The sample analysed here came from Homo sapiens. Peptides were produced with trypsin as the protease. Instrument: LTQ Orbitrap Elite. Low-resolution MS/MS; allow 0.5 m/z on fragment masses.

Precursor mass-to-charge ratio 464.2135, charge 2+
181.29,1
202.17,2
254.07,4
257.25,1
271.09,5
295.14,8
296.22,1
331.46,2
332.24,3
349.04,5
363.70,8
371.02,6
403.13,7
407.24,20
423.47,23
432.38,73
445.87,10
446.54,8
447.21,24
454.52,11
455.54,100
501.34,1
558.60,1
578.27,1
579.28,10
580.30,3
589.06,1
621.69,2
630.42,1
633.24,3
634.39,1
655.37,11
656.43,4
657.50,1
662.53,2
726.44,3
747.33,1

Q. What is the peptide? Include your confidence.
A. NSM[Oxidation]FHNR[Label:13C(6)]
Estimated confidence: very high

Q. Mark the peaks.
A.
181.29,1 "none"
202.17,2 "none"
254.07,4 "none"
257.25,1 "none"
271.09,5 "none"
295.14,8 "y_2"
296.22,1 "none"
331.46,2 "none"
332.24,3 "b_3-NH3"
349.04,5 "b_3"
363.70,8 "y_5^2"
371.02,6 "none"
403.13,7 "none"
407.24,20 "y_6^2"
423.47,23 "none"
432.38,73 "y_3"
445.87,10 "none"
446.54,8 "none"
447.21,24 "none"
454.52,11 "none"
455.54,100 "p-H2O^2"
501.34,1 "none"
558.60,1 "none"
578.27,1 "none"
579.28,10 "y_4"
580.30,3 "y_4 M+1"
589.06,1 "none"
621.69,2 "none"
630.42,1 "none"
633.24,3 "b_5"
634.39,1 "b_5 M+1"
655.37,11 "none"
656.43,4 "none"
657.50,1 "none"
662.53,2 "none"
726.44,3 "y_5"
747.33,1 "none"